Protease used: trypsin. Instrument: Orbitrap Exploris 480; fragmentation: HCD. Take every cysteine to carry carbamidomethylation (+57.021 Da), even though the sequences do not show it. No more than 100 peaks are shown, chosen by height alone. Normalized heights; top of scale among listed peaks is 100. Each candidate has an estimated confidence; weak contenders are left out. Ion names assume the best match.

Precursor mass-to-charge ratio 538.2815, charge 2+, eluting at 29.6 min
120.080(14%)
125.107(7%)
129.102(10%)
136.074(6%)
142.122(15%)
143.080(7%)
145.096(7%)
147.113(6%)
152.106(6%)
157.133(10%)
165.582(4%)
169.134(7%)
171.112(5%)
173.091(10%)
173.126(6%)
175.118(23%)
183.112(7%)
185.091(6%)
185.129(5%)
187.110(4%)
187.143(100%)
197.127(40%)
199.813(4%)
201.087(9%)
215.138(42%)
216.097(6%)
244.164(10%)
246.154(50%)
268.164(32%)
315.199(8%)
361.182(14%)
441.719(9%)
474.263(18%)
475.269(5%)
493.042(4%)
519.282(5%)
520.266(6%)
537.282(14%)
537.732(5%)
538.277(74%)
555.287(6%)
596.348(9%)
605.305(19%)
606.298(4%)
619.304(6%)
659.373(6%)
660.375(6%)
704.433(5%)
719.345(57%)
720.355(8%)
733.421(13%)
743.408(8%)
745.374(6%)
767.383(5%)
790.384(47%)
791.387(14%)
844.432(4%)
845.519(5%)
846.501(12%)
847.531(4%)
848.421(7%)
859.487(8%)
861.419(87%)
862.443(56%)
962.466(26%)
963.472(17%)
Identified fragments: y1 = 175.118; y2 = 246.154; y3 = 361.182; y4 = 474.263; y5 = 605.305; y6 = 719.345; y7 = 790.384; y8 = 861.419; y9 = 962.466; b2 = 215.138; b2-H2O = 197.127; b3-H2O = 268.164; a2 = 187.143; precursor++ = 538.277; AA internal = 143.080; TA-CO internal = 145.096; TA internal = 173.091; y4 iso1 = 475.269; y6 iso1 = 720.355; y7 iso1 = 791.387; y9 iso1 = 963.472
Peptide: LTAANMLDAR [0.99]
Modifications: none; Elemental formula: C44H78N14O15S; Calculated mass: 1074.5492 Da; Mass error: -0.7 ppm; Bonds covered: 9 of 9; Precursor neutral mass: 1074.548 Da; Order not shown by the fragments: none